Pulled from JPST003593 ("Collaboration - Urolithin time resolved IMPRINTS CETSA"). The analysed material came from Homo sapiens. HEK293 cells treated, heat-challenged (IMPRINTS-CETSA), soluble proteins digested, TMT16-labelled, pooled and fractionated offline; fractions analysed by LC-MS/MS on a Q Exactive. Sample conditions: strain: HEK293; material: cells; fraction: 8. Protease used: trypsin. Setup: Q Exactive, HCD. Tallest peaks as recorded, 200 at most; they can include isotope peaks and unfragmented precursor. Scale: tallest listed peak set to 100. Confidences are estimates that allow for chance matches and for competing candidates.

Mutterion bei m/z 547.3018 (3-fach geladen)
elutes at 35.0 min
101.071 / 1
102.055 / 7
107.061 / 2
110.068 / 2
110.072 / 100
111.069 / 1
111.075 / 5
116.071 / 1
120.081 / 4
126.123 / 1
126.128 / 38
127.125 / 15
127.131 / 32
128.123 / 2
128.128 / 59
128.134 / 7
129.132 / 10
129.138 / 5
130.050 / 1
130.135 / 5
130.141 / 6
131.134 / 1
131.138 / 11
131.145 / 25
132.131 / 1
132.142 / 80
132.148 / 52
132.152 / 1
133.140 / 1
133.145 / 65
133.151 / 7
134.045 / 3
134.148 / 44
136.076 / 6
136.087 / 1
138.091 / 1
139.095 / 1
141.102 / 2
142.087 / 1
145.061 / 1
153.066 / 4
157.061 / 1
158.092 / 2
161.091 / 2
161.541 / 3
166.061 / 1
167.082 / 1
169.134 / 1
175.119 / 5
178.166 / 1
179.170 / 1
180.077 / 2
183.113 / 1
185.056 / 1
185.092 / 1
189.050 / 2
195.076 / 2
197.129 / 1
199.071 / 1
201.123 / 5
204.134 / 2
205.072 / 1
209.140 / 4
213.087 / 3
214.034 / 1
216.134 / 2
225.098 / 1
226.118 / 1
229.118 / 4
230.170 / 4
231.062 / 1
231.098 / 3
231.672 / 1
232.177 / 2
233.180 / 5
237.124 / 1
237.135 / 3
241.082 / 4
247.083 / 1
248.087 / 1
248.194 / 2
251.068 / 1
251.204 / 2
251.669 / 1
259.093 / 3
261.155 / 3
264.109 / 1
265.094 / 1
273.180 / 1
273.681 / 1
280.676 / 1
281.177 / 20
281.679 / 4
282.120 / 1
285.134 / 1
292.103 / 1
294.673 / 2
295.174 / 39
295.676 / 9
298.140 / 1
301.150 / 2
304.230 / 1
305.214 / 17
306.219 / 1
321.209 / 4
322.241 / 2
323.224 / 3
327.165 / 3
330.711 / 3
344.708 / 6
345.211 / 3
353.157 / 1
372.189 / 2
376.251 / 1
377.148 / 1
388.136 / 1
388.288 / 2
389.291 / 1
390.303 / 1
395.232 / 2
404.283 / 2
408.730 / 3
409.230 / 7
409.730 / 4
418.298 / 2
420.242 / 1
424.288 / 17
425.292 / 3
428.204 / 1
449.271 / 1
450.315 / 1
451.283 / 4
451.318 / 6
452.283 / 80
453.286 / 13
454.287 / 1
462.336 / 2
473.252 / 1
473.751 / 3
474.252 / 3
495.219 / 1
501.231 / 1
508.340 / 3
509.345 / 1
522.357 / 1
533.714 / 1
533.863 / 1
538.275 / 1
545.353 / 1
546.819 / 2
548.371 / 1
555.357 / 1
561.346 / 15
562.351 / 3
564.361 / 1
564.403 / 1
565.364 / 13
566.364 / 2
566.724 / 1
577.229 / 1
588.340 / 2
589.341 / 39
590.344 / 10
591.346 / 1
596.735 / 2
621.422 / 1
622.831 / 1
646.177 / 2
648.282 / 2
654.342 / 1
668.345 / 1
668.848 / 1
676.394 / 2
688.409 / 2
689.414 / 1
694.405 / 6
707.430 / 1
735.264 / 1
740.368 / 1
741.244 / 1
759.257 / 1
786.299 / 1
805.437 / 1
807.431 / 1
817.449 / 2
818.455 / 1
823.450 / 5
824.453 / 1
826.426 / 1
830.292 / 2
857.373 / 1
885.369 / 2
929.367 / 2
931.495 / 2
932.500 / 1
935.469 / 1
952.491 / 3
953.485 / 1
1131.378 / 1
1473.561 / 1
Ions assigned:
102.055 → immonium E
110.072 → immonium H
111.075 → immonium H isotope
120.081 → immonium F
126.123 → tag reporter
126.128 → tag reporter
127.125 → tag reporter
127.131 → tag reporter
128.123 → tag reporter
128.128 → tag reporter
128.134 → tag reporter
129.132 → tag reporter
129.138 → tag reporter
130.135 → tag reporter
130.141 → tag reporter
131.134 → tag reporter
131.138 → tag reporter
131.145 → tag reporter
132.142 → tag reporter
132.148 → tag reporter
132.152 → tag reporter
133.140 → tag reporter
133.145 → tag reporter
133.151 → tag reporter
134.148 → tag reporter
201.123 → internal VE-28
209.140 → internal HV-28
229.118 → internal VE
231.098 → internal EE-28
237.135 → internal HV
241.082 → internal EE-18
259.093 → internal EE
295.174 → b_2^2
295.676 → b_2^2 isotope
305.214 → intact tag
306.219 → intact tag isotope
344.708 → b_3^2
345.211 → b_3^2 isotope
409.230 → b_4^2
409.730 → b_4^2 isotope
424.288 → a_1
425.292 → a_1 isotope
451.318 → y_1
452.283 → b_1
453.286 → b_1 isotope
454.287 → b_1 2nd isotope
473.751 → b_5^2
474.252 → b_5^2 isotope
495.219 → internal HVEE
508.340 → y_2
509.345 → y_2 isotope
561.346 → a_2
562.351 → a_2 isotope
589.341 → b_2
590.344 → b_2 isotope
591.346 → b_2 2nd isotope
676.394 → y_3-18
688.409 → b_3
689.414 → b_3 isotope
694.405 → y_3
805.437 → y_4-18
817.449 → b_4
818.455 → b_4 isotope
823.450 → y_4
824.453 → y_4 isotope
935.469 → y_5-17
952.491 → y_5
Match: (tmtpro)-FHVEEE(cam)GK(tmtpro)
Probability correct: 30%
Alternative assignments: something else (70%)